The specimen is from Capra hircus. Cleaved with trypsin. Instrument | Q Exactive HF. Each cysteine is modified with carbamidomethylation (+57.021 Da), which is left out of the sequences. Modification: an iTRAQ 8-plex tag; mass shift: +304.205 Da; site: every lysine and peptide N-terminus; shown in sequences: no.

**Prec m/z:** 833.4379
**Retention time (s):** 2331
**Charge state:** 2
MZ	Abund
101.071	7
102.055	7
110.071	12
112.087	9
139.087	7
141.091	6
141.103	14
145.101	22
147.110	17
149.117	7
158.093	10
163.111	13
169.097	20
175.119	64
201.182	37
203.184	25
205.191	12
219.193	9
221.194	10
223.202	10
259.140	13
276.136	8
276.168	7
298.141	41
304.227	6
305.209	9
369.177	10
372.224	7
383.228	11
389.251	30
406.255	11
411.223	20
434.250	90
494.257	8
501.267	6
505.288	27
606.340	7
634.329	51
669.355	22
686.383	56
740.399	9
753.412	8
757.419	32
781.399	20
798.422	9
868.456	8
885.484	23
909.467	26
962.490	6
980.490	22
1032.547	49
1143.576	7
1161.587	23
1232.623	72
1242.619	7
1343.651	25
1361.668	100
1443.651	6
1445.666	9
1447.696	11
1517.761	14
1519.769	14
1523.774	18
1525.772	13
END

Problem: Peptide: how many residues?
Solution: 12 residues long.

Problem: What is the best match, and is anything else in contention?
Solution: EAEFQAPAELTR
Confidence: high, 99%

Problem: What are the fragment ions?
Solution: 101.071: imm. Q, 102.055: imm. E, 112.087: imm. R-NH3, 141.103: internal AP-CO, 158.093: y1-NH3, 169.097: internal AP, 175.119: y1, 259.140: y2-NH3, 276.136: internal FQ, 276.168: y2, 298.141: internal PAE, 305.209: cleaved tag, 369.177: internal APAE, 372.224: y3-NH3, 389.251: y3, 406.255: a1, 411.223: internal PAEL, 434.250: b1, 501.267: y4-NH3, 505.288: b2, 606.340: a3, 634.329: b3, 669.355: y6-NH3, 686.383: y6, 740.399: y7-NH3, 753.412: a4, 757.419: y7, 781.399: b4, 868.456: y8-NH3, 885.484: y8, 909.467: b5, 962.490: b6-H2O, 980.490: b6, 1032.547: y9, 1143.576: y10-H2O, 1161.587: y10, 1232.623: y11

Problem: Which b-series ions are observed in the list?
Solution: b1, b2, b3, b4, b5 and b6.

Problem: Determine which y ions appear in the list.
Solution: y1, y2, y3, y6, y7, y8, y9, y10 and y11.

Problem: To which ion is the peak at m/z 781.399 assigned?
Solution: m/z 781.399, ion b4, the first 4 residues (EAEF), charge 1+.

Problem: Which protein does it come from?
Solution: Golgi integral membrane protein 4 (A0A8C2NH80), residues 444 to 455 (shared; other genes: 10).